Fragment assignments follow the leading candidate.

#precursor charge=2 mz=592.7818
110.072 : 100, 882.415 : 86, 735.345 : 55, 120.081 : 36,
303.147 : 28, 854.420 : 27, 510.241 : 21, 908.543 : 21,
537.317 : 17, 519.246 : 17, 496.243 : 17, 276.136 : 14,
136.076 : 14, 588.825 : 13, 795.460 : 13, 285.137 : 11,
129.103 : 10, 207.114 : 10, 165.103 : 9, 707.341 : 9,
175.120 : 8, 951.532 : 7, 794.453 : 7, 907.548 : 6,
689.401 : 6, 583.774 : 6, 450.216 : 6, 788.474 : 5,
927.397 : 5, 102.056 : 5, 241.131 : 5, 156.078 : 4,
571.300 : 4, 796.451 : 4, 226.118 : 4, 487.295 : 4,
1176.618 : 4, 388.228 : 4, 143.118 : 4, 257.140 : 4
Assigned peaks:
- 303.147: y2 +HF
- 450.216: y3 +F
- 927.397: y8
- 735.345: b7
- 882.415: b8 +F
- 510.241: b9^2 +H
- 285.137: y2-18
- 241.131: b2-17
- 854.420: a8
- 583.774: precursor-18^2
- 102.056: immonium E
- 110.072: immonium H
- 120.081: immonium F
Best hit: TRGFGSEFHF
Conf.: 0.75

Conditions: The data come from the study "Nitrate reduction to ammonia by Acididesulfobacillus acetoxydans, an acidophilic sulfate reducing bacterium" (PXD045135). Source species: Acididesulfobacillus acetoxydans. Experimental condition: strain: DSM 29876; material: cells; medium: anoxic basal medium with glycerol and yeast extract; time: mid-exponential phase; treatment: sulfate as electron acceptor (20 mM sulfate). Protein digestion was performed with trypsin. Instrument: Orbitrap Exploris 480 (fragmentation by HCD).